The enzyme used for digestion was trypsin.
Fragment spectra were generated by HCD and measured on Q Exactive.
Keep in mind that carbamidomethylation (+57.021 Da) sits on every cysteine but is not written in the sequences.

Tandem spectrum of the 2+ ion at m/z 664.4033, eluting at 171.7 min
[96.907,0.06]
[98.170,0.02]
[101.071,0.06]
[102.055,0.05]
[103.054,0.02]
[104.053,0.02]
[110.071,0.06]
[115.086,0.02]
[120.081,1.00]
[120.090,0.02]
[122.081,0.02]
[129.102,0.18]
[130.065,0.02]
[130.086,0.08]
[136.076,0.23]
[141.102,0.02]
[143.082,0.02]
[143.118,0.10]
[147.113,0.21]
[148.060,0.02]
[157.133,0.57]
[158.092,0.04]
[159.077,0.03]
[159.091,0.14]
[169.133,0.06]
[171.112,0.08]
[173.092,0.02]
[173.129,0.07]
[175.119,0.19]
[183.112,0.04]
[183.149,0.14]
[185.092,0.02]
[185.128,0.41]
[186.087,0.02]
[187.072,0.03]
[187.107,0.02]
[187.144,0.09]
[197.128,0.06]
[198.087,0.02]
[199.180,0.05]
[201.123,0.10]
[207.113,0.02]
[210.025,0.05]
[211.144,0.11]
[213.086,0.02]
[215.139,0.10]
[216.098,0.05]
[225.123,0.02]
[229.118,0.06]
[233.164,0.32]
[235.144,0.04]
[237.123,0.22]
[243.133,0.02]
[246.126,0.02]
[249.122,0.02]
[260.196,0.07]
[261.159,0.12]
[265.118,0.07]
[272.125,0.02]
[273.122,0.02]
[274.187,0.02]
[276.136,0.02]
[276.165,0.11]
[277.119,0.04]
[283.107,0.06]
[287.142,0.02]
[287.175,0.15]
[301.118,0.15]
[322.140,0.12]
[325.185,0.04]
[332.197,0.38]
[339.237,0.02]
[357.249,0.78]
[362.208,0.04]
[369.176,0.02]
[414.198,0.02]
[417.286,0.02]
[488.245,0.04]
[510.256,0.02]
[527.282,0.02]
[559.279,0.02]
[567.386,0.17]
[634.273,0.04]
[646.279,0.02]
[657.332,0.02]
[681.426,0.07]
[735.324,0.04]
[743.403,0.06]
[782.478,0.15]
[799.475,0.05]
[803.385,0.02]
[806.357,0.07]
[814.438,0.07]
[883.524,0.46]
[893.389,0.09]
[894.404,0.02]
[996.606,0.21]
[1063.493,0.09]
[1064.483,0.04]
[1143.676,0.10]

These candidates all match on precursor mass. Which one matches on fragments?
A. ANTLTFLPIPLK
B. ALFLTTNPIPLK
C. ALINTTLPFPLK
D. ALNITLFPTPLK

B
In terms of matched b and y ions, the counts are 5 for A, 11 for B, 5 for C and 5 for D.

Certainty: 0.99
Ions assigned: immonium F 120.081; y1-H2O 129.102; y1-NH3 130.086; y1 147.113; a2 157.133; internal PI-CO 183.149; b2 185.128; internal LT-CO 187.144; internal LT-H2O 197.128; internal TN-H2O 198.087; internal PI 211.144; internal LT 215.139; internal TN 216.098; internal LF-CO 233.164; y2 260.196; internal LF 261.159; internal NPI 325.185; b3 332.197; y3-H2O 339.237; y3 357.249; internal FLT 362.208; internal TTNP 414.198; y5 567.386; y6 681.426; b7-H2O 743.403; y7 782.478; y8 883.524; y9 996.606; y10 1143.676